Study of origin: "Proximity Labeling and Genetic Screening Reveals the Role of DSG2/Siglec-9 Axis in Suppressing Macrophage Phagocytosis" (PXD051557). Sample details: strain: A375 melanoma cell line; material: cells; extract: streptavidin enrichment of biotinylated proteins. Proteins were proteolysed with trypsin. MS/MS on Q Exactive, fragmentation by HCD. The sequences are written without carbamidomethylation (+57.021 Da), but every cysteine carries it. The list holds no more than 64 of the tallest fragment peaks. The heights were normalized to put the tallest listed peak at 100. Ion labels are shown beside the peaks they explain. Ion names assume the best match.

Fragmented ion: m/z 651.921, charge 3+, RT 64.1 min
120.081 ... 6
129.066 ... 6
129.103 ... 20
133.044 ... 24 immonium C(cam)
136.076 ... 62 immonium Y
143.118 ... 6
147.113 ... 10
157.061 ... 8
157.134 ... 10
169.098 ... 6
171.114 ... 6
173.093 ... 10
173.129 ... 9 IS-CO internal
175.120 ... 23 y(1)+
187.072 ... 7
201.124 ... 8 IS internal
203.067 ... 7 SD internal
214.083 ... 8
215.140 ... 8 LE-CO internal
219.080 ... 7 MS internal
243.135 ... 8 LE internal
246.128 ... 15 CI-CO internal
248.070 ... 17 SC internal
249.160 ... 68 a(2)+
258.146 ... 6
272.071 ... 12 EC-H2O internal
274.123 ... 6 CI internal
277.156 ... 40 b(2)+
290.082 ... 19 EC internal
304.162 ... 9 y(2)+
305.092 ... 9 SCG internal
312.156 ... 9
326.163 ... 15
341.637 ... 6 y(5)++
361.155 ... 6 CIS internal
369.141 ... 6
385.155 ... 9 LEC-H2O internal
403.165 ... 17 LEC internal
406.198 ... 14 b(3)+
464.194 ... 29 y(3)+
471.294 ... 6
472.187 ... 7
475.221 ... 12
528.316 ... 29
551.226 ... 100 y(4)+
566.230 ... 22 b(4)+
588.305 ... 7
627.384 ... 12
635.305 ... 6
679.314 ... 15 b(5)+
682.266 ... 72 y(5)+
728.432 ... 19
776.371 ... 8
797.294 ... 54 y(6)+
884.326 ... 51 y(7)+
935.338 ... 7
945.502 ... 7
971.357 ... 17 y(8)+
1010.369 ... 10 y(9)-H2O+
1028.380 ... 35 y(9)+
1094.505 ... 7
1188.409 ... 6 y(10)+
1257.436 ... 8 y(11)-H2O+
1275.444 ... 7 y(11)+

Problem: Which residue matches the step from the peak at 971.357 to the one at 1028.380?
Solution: The spacing comes out at 57.023. That corresponds to glycine (G), residue mass 57.021.

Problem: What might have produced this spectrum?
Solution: YLECISCGSSDMSCER
ID confidence: high, 99%

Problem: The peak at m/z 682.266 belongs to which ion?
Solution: m/z 682.266 is assigned as y(5)+, that is, the last 5 residues (MSCER), charge 1+.

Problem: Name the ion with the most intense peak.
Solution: m/z 551.226: y(4)+, the last 4 residues (SCER), charge 1+.

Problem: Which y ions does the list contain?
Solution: y1, y2, y3, y4, y5, y6, y7, y8, y9, y10 and y11.